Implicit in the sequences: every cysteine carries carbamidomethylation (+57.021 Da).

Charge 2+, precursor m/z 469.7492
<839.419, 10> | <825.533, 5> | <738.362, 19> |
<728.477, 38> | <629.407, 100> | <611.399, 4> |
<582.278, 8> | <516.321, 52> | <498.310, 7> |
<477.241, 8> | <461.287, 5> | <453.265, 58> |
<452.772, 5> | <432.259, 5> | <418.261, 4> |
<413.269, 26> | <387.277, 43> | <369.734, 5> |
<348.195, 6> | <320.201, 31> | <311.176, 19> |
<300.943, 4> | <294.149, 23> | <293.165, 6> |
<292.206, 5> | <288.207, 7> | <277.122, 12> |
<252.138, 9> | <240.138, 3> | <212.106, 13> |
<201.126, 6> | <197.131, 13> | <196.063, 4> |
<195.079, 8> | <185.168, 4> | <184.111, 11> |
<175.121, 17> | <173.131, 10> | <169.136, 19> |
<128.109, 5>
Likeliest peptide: VTGVEMFR
Probability correct: 70%
Not ruled out: none
Observed mass: 937.484 Da
Fragment ions: 175.121 (y1 +R), 582.278 (y4 +EMF), 839.419 (y7 +TGV), 201.126 (b2 +VT), 240.138 (b3-H2O), 173.131 (a2)

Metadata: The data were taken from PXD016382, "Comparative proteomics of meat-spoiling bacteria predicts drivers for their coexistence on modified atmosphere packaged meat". Experimental condition: material: bacterial cells; medium: meat simulation medium; time: exponential growth phase. Enzyme: trypsin. Peptides were fragmented with HCD and the spectra were recorded on Q Exactive HF-X.